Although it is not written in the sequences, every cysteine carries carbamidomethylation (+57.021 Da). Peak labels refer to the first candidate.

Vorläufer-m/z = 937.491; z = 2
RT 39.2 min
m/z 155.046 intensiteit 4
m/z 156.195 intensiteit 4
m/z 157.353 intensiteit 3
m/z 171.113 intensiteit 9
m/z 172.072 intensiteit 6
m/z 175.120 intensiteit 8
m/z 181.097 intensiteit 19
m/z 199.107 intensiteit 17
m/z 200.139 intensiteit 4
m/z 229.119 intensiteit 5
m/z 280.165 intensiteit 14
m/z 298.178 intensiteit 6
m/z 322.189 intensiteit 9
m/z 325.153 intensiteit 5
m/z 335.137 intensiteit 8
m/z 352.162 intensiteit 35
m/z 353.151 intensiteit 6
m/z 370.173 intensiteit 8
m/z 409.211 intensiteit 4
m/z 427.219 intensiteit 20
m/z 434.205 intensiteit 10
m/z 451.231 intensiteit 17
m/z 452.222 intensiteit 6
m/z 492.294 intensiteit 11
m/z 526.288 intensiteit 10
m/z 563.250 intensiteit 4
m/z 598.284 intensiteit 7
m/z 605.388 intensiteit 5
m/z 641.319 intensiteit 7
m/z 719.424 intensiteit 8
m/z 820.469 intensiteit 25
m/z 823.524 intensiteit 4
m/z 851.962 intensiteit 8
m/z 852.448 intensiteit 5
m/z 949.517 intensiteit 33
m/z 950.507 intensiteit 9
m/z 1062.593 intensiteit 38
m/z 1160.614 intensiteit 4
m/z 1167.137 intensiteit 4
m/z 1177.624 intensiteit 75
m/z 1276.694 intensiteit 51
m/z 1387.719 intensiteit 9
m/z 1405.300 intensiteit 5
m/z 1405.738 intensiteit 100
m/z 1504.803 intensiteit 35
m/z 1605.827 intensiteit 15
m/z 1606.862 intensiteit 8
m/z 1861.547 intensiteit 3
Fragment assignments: [(155.046, "b2-NH3"), (171.113, "LG internal"), (172.072, "b2"), (175.120, "y1"), (181.097, "PT-H2O internal"), (199.107, "PT internal"), (229.119, "VE internal"), (280.165, "PTV-H2O internal"), (298.178, "PTV internal"), (322.189, "y2"), (352.162, "b4-H2O"), (353.151, "b4-NH3"), (370.173, "b4"), (427.219, "PTVE internal"), (451.231, "b5-H2O"), (492.294, "y4"), (526.288, "PTVEV internal"), (598.284, "b6"), (641.319, "PTVEVD internal"), (719.424, "y6"), (820.469, "y7"), (851.962, "y15(2+)"), (949.517, "y8"), (1062.593, "y9"), (1177.624, "y10"), (1276.694, "y11"), (1387.719, "y12-H2O"), (1405.738, "y12"), (1504.803, "y13")]
Ranking:
  GNPTVEVDLETNLGIFR (confident)
PTMs: none
Chemical formula: C82H132N22O28
Monoisotopic mass: 1872.9581 Da
Neutral mass: 1872.967 Da

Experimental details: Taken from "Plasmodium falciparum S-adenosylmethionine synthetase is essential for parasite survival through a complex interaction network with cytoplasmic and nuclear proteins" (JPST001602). Proteins were subjected to digestion with trypsin. MS/MS fragmentation: HCD.